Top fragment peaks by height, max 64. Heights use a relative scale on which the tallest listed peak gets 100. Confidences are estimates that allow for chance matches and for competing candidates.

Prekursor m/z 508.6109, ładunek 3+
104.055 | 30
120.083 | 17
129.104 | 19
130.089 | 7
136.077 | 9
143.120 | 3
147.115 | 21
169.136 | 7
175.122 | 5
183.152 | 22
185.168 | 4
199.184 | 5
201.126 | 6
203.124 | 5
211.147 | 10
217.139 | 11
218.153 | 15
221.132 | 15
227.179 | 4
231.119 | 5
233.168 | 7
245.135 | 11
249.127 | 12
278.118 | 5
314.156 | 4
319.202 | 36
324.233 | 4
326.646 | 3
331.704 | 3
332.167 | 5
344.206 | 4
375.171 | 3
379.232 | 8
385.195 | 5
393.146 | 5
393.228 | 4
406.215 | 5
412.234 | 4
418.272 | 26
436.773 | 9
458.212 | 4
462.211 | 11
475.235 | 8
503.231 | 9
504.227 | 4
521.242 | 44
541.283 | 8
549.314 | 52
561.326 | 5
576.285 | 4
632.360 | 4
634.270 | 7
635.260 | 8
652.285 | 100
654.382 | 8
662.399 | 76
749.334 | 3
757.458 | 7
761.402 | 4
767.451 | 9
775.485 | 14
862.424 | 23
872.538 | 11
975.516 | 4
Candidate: KNYDMPIIMVTAK [99%]
Modified residues: none
Formula: C68H114N16O19S2
Calculated monoisotopic mass: 1522.7888 Da
Precursor mass error: +14.5 ppm
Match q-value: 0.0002
Peak annotations: 104.055 is Imm-M, 129.104 is y1-H2O, 130.089 is y1-NH3, 136.077 is Imm-Y, 147.115 is y1, 183.152 is internal-PI-CO, 199.184 is internal-II-CO, 201.126 is y2-NH3, 203.124 is internal-MV-CO, 211.147 is internal-PI, 217.139 is internal-IM-CO, 218.153 is y2, 227.179 is internal-II, 231.119 is internal-MV, 245.135 is internal-IM, 278.118 is internal-NY, 314.156 is internal-MVT-H2O, 319.202 is y3, 324.233 is internal-PII, 326.646 is b5++, 331.704 is y6++, 332.167 is internal-MVT, 344.206 is internal-IMV, 375.171 is b6++, 393.146 is internal-NYD, 406.215 is b3, 418.272 is y4, 436.773 is y8++, 503.231 is b4-H2O, 521.242 is b4, 549.314 is y5, 634.270 is b5-H2O, 635.260 is b5-NH3, 652.285 is b5, 662.399 is y6, 749.334 is b6, 775.485 is y7, 862.424 is b7, 872.538 is y8, 975.516 is b8

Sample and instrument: Experimental condition: material: bacterial cells; medium: meat simulation medium; time: exponential growth phase. The enzyme used for digestion was trypsin. Recorded with HCD fragmentation (instrument: Q Exactive HF-X).